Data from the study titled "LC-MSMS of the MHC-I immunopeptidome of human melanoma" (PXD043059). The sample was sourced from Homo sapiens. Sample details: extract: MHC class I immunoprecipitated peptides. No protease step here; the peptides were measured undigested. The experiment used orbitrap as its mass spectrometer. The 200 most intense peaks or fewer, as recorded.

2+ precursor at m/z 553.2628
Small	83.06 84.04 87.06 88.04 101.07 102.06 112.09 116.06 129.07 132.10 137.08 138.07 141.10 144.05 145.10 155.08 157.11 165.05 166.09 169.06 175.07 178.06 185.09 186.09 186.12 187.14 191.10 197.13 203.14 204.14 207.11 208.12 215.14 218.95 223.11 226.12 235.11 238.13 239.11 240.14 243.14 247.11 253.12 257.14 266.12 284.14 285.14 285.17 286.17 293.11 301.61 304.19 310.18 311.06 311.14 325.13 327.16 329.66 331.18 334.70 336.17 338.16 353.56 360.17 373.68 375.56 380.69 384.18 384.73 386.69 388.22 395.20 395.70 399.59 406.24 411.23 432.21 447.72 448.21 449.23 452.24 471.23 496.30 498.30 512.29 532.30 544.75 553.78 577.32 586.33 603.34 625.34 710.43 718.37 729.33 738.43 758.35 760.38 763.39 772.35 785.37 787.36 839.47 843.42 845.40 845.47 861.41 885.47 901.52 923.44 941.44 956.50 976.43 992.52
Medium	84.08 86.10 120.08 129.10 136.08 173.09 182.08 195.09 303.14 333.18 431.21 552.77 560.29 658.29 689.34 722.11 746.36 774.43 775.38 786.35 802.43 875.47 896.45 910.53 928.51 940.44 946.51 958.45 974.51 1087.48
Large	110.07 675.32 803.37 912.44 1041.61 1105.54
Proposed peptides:
1. RQFQDAGHF | 99%
Mods: none | Explained intensity: 47% | Backbone bonds with an ion: 6 of 8 | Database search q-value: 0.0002 | Source protein: Spectrin alpha chain, non-erythrocytic 1 (SPTAN1, Q13813) | Taxon: Homo sapiens | Precursor neutral mass: 1104.511 Da | Residues whose order the peaks leave open: R1-Q2, F3-Q4
Labelled peaks: 84.04 imm(Q-NH3), 88.04 imm(D), 101.07 imm(Q), 110.07 imm(H), 112.09 imm(R-NH3), 120.08 imm(F), 166.09 y1+, 266.12 int. AGH, 285.14 y2-H2O+, 285.17 b2+, 286.17 b2+ iso1, 303.14 y2+, 329.66 b5-NH3++, 338.16 b5++, 360.17 y3+, 373.68 b6++, 431.21 y4+, 432.21 y4+ iso1, 532.30 a4+, 544.75 prec-NH3++, 560.29 b4+, 658.29 b5-NH3+, 675.32 b5+, 729.33 b6-NH3+, 746.36 b6+, 775.38 a7+, 785.37 b7-H2O+, 786.35 b7-NH3+, 803.37 b7+, 912.44 a8+, 940.44 b8+, 941.44 b8+ iso1